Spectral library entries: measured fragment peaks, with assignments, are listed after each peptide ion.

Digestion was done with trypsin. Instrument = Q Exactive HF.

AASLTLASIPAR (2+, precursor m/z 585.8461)
143.081 / 5% (b(2))
173.127 / 12% (int SL-28)
175.118 / 13% (y(1))
187.143 / 2% (int LT-28)
201.121 / 2% (int SL)
212.101 / 17% (b(3)-18)
215.137 / 6% (int LT)
230.112 / 21% (b(3))
284.158 / 5% (int SLT-18)
297.190 / 8%
302.169 / 5% (int SLT)
325.184 / 6% (b(4)-18)
326.180 / 5% (y(3)-17)
343.207 / 31% (y(3))
355.194 / 5%
408.221 / 8%
426.231 / 11% (b(5)-18)
456.290 / 10% (y(4))
468.278 / 2%
539.316 / 2% (b(6)-18)
543.321 / 53% (y(5))
614.357 / 100% (y(6))
727.441 / 60% (y(7))
828.488 / 80%
941.572 / 6% (y(9))
995.611 / 5%
1028.609 / 5% (y(10))
Conf.: 99%